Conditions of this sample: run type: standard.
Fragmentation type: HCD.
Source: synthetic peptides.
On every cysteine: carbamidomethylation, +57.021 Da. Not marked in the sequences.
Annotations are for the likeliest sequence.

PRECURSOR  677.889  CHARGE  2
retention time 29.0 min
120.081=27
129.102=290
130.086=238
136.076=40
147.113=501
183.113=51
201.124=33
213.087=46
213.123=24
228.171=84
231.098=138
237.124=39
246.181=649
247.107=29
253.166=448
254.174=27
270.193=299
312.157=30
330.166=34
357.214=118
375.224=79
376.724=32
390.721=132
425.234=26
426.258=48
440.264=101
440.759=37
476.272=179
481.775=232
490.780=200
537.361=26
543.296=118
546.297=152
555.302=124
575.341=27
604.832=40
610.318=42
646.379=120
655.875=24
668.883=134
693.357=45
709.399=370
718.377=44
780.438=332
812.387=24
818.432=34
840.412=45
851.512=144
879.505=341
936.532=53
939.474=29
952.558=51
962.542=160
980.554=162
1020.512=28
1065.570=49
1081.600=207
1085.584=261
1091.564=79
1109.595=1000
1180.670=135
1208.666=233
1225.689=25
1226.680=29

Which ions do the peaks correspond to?
y1 +K (147.113); y2 +V (246.181); y3 +E (375.224); y4 +T (476.272); y5 +V (575.341); y6 +A (646.379); y8 +GD (818.432); y11 +PGL (1085.584); y11++ (543.296); b2 +LR (270.193); b7 (709.399); b8 +A (780.438); b8++ (390.721); b9 +V (879.505); b10 +T (980.554); b10++ (490.780); b11 +E (1109.595); b11++ (555.302); b12 +V (1208.666); b12++ (604.832); y1-H2O (129.102); y1-NH3 (130.086); y2-H2O (228.171); y3-H2O (357.214); b2-NH3 (253.166); b10-H2O (962.542); b10-H2O++ (481.775); b11-H2O++ (546.297); a9 (851.512); a10 (952.558); a11 (1081.600); a12 (1180.670); parent-H2O++ (668.883); int VT-H2O (183.113); int VT (201.124); int TE-H2O (213.087); int TE (231.098); int VTE-H2O (312.157); int VTE (330.166)

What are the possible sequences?
1. LRPGLGDAVTEVK 99%

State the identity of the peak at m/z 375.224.
m/z 375.224 corresponds to y3, i.e. the last 3 residues (EVK), charge 1+.

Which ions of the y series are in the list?
y1, y2, y3, y4, y5, y6, y8 and y11.

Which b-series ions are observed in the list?
b2, b7, b8, b9, b10, b11 and b12.